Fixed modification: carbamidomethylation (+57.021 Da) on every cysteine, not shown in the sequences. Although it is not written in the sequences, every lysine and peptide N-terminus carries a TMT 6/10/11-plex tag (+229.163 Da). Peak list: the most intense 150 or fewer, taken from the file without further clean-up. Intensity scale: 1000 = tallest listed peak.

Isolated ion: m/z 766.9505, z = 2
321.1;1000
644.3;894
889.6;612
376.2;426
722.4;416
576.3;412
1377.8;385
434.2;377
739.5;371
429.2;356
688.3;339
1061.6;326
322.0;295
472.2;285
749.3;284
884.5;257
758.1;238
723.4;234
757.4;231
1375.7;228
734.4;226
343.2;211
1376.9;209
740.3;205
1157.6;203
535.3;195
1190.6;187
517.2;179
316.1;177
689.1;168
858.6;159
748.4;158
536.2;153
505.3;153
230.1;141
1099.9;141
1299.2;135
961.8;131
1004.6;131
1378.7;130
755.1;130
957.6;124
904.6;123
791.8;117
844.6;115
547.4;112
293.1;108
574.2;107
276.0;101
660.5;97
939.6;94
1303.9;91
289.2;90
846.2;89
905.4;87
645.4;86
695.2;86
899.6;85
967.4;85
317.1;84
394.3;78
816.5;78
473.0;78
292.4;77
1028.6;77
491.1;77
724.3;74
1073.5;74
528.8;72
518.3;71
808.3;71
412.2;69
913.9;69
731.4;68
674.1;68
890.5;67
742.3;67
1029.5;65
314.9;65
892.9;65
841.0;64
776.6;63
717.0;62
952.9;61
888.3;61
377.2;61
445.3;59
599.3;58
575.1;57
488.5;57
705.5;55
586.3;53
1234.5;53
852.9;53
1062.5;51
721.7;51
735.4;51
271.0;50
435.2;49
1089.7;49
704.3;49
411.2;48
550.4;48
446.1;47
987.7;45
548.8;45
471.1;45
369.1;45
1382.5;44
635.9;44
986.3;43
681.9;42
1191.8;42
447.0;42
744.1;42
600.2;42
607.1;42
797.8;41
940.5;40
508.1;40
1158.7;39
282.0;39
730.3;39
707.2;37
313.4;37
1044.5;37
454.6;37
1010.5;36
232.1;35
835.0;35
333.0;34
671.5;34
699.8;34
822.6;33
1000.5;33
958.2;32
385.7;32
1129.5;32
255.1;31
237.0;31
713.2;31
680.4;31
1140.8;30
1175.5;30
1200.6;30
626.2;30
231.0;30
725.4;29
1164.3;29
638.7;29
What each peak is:
mz,ion
343.2,b1
376.2,y1
377.2,y1 M+1
472.2,b2
505.3,y2
576.3,y3
626.2,b4-H2O
644.3,b4
645.4,b4 M+1
757.4,b5
758.1,prec-H2O^2
889.6,y6
890.5,y6 M+1
939.6,b7-H2O
940.5,b7-H2O M+1
957.6,b7
1004.6,y7
1010.5,b8-H2O
1028.6,b8
1044.5,y8-NH3
1061.6,y8
1062.5,y8 M+1
1157.6,b9
1158.7,b9 M+1
1190.6,y9
1191.8,y9 M+1
Ranking:
* LEGDLSLAEK - 99%
Chemical formula: C62[13C]8H119N13[15N]2O22
Precursor error: +0.1 ppm
Explained intensity: 29%
Backbone bonds with an ion: 8 of 9
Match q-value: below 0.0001
Taxon: Homo sapiens
Stretches of unproven order: S6-L7

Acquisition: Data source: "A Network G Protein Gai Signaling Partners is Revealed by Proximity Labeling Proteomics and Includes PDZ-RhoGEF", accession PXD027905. The sample under study is from Homo sapiens. The study used BioID2 proximity labeling in intact cells to find proteins that selectively interact with the GTP-bound (active) form of Gαi1. Biotinylated proteins from cells expressing BioID2-tagged Gαi1 constructs, including a constitutively active mutant, were compared by TMT 10-plex quantitative proteomics. All conditions are multiplexed in one pooled, fractionated sample. Digestion enzyme: trypsin. Which instrument and fragmentation? Orbitrap Fusion and CID. Low-resolution MS/MS; allow 0.5 m/z on fragment masses.